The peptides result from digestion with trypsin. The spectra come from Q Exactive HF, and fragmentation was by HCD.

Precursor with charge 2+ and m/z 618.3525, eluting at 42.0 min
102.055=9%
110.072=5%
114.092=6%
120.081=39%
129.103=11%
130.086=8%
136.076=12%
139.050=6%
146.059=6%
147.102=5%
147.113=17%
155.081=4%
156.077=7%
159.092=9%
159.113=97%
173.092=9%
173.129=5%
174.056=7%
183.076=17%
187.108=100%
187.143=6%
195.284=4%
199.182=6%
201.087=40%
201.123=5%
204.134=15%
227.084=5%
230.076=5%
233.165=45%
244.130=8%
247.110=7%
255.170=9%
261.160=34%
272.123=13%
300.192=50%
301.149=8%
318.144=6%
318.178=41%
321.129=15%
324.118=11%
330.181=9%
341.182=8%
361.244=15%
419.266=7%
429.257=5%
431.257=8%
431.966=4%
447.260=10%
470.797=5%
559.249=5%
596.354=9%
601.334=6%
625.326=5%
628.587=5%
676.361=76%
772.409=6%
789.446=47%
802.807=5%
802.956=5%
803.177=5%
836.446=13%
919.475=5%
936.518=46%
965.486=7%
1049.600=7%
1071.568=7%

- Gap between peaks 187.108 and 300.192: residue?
  Subtraction gives 113.084, which matches the residue mass of leucine or isoleucine (L/I) (113.084).

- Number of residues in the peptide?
  12 amino acid residues.

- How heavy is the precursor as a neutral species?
  1234.690 Da; that is (m/z − 1.00728) times 2.

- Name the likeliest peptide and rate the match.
  1. SVIFLGSTINGK: 0.99

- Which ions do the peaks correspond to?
  F immonium 120.081, y1-H2O 129.103, y1-NH3 130.086, y1 147.113, a2 159.113, b2 187.108, y2 204.134, IF-CO internal 233.165, IF internal 261.160, b3 300.192, y3-NH3 301.149, y3 318.178, a4 419.266, y4 431.257, b4 447.260, y6-H2O 601.334, y7 676.361, y8 789.446, y9 936.518, y10 1049.600

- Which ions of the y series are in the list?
  y1, y2, y3, y4, y7, y8, y9 and y10.

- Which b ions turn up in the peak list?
  b2, b3 and b4.